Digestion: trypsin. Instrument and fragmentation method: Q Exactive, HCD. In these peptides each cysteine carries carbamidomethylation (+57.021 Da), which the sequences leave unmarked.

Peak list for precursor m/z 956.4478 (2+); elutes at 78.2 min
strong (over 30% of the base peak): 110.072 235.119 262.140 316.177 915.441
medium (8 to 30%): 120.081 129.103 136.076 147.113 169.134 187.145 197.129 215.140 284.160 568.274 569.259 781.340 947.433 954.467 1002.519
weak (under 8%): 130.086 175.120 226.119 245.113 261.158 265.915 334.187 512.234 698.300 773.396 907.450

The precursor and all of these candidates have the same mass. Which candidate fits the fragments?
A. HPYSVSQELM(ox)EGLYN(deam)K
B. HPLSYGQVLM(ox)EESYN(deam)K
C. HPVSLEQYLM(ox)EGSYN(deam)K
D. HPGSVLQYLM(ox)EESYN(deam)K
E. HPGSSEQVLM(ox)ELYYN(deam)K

Answer: C

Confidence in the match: confident
Assigned peaks: 110.072 imm H, 129.103 y1-H2O, 130.086 y1-NH3, 136.076 imm Y, 147.113 y1, 169.134 int. PV-CO, 197.129 int. PV, 235.119 b2, 245.113 y2-NH3, 262.140 y2, 284.160 int. PVS, 316.177 b3-H2O, 334.187 b3, 512.234 y4, 569.259 y5, 698.300 y6, 773.396 b7-H2O, 781.340 y13-NH3^2, 947.433 precursor-H2O^2, 954.467 b8